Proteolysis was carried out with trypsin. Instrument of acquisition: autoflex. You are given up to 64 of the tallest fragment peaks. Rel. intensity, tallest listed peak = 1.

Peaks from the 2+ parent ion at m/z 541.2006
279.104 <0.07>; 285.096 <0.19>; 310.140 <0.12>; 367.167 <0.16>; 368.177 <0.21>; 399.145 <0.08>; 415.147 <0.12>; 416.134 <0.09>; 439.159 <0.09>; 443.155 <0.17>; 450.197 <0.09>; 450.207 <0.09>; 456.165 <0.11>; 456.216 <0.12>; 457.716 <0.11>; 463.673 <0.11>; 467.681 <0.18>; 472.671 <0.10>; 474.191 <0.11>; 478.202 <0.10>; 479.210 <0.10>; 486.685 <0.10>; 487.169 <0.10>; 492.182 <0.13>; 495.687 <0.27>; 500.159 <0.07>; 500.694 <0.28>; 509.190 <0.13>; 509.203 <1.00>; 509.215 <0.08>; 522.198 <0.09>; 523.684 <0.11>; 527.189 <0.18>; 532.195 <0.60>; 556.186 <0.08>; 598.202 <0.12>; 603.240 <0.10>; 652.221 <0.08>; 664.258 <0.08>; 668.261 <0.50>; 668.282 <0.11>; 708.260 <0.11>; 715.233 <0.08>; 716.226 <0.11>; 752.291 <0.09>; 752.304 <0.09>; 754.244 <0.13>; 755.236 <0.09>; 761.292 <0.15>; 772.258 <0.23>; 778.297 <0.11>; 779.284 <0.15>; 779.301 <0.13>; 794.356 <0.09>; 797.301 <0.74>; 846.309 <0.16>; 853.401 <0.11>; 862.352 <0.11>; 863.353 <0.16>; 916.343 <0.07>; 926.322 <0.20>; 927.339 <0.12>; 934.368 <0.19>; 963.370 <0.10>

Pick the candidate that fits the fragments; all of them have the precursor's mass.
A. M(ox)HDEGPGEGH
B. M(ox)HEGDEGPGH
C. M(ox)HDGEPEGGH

The peptide is M(ox)HEGDEGPGH (B).

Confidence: 0.99
Peak assignments: precursor-CH4SO++ = 509.20; y8+ = 797.30; precursor-H2O++ = 532.20; y7+ = 668.26; b7+ = 772.26; b9+ = 926.32; b2+ = 285.10; y9+ = 934.37; y9++ = 467.68; y4+ = 367.17; b7-H2O+ = 754.24; y8-H2O+ = 779.30; b7-CH4SO+ = 708.26; b9++ = 463.67; y5-H2O+ = 478.20; b6+ = 715.23; y9-H2O+ = 916.34